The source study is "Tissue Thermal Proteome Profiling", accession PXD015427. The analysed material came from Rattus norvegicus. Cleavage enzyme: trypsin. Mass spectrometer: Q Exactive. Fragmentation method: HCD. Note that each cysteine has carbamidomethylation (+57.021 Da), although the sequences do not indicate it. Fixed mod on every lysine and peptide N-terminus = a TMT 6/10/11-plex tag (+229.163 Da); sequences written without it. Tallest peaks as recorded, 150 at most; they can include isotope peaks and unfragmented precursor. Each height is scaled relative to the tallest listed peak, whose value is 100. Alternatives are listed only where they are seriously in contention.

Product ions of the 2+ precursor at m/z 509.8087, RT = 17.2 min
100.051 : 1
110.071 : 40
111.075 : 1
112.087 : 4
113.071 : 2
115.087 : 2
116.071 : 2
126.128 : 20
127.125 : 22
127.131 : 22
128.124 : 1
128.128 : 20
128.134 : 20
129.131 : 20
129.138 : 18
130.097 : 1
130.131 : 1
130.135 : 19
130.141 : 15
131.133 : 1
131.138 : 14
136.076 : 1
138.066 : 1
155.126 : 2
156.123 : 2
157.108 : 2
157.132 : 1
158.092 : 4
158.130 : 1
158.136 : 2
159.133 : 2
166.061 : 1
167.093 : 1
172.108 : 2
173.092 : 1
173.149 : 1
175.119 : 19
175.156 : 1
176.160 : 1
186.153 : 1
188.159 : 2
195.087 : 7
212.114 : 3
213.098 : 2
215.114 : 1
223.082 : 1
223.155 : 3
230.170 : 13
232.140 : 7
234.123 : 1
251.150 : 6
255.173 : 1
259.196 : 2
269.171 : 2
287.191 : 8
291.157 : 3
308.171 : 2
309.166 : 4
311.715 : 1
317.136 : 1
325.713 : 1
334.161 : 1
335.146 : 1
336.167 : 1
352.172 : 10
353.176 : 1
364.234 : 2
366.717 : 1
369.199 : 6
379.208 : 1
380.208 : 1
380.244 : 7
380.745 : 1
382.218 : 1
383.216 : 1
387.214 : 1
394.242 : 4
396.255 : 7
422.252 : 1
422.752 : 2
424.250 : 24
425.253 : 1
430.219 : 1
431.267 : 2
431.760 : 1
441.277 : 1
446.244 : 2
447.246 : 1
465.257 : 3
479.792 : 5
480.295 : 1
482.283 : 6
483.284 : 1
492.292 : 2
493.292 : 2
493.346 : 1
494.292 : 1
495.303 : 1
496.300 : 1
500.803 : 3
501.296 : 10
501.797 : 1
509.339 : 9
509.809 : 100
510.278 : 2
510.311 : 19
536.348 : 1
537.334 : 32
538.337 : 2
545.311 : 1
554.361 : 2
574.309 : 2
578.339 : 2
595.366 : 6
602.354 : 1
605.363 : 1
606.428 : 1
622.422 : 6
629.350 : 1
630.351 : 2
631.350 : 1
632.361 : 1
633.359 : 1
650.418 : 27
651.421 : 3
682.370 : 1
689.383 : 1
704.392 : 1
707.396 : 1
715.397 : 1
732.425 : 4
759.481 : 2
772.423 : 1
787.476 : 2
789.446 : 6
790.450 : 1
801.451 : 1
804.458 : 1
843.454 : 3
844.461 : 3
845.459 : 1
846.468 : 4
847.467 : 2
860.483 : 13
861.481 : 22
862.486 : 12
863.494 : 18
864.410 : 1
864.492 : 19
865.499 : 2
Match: GHLLHGR
Est. probability: 99%
Modifications: only the fixed ones | Elemental formula: C42[13C]4H76N15[15N]O10 | Calculated monoisotopic mass: 1017.6035 Da | Cleavages seen: 6 of 6 | Species: Rattus norvegicus | Measured neutral mass: 1017.603 Da
Fragment annotation:
509.809 precursor^2+
110.071 imm H
537.334 b3
650.418 b4
424.250 b2
127.131 reporter
127.125 reporter
129.131 reporter
126.128 reporter
128.134 reporter
128.128 reporter
130.135 reporter
510.311 precursor^2+ iso1
175.119 y1
129.138 reporter
130.141 reporter
131.138 reporter
230.170 tag ion
501.296 precursor-NH3^2+
352.172 y3-NH3
287.191 b1
396.255 a2
232.140 y2
195.087 int. HG
251.150 int. HL
482.283 y4
595.366 y5
369.199 y3
622.422 a4
394.242 b5^2+
158.092 y1-NH3
732.425 y6
112.087 imm R-NH3
500.803 precursor-H2O^2+
465.257 y4-NH3
223.155 int. HL-CO
651.421 b4 iso1
787.476 b5
259.196 a1
157.108 y1-H2O
538.337 b3 iso1
422.752 b6^2+
578.339 y5-NH3
308.171 int. LHG
759.481 a5
364.234 int. HLL
501.797 precursor-NH3^2+ iso1
215.114 y2-NH3
325.713 b4^2+
425.253 b2 iso1
715.397 y6-NH3
483.284 y4 iso1
111.075 imm H iso1
167.093 int. HG-CO
366.717 y6^2+
128.124 reporter
130.131 reporter
131.133 reporter
353.176 y3-NH3 iso1